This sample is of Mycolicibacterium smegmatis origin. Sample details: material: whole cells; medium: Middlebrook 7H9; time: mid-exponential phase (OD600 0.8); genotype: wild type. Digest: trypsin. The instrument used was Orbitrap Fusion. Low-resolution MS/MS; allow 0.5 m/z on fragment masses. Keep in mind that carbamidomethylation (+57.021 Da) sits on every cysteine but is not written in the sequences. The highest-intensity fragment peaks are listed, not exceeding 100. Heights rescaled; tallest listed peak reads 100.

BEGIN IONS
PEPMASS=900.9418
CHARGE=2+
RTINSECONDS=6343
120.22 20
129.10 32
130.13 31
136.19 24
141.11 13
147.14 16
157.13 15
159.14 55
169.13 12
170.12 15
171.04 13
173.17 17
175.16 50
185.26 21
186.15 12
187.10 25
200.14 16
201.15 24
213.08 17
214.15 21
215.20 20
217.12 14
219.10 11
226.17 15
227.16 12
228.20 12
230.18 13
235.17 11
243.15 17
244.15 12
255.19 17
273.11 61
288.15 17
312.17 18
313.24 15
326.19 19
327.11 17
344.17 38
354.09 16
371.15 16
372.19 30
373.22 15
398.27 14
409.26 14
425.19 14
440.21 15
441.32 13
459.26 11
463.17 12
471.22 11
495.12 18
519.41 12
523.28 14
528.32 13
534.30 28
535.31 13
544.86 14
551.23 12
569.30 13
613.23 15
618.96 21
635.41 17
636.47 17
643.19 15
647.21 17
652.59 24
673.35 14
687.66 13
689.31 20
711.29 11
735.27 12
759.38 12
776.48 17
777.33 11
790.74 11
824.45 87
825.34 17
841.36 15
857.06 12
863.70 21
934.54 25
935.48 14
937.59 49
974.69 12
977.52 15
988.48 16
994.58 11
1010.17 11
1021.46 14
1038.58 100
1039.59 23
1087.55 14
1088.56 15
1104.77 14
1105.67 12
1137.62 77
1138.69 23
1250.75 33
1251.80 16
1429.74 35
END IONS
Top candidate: DFVDAGGTTIATSNIYR
Estimated confidence: 90%
Mods: none | Molecular formula: C78H121N21O28 | Error: +0.0 ppm | Explained intensity: 23% | Backbone bonds with an ion: 4 of 16 | Source protein: Norsolorinic acid reductase (MSMEG_1751, A0QT85) | Order not shown by the fragments: D1-T8, A11-Y16
Ions assigned:
m/z 175.16: y1+
m/z 824.45: y7+
m/z 937.59: y8+
m/z 1038.58: y9+
m/z 977.52: b10+
m/z 157.13: y1-H2O+
m/z 344.17: b3-H2O+
m/z 459.26: b4-H2O+
m/z 235.17: a2+
m/z 120.22: Imm-F
m/z 136.19: Imm-Y
m/z 825.34: y7+ 13C
m/z 1039.59: y9+ 13C